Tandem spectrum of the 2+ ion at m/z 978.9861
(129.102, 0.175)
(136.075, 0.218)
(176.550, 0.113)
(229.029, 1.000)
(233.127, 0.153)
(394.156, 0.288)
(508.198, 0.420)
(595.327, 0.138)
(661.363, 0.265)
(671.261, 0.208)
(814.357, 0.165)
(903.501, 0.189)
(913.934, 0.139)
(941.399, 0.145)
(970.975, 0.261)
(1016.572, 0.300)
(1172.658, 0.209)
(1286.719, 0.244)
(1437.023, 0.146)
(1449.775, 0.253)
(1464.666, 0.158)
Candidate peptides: {"C[Pyro-carbamidomethyl]LHNYNGVLEITSALNR": "40%", "something else": "60%"}
Precursor neutral mass: 1955.958 Da
Fragment ions:
508.20,b4
1016.57,y9
394.16,b3
661.36,y6
1449.78,y13
1286.72,y12
136.08,imm Y
1172.66,y11
671.26,b5
903.50,y8
941.40,b8

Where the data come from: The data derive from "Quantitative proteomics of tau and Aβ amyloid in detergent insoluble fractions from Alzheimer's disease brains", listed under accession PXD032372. The sample under study is from Homo sapiens. Conditions of this sample: material: frontal cortex; clinical group: Alzheimer's disease. Proteolysis: trypsin. MS/MS on Orbitrap Eclipse, fragmentation by HCD.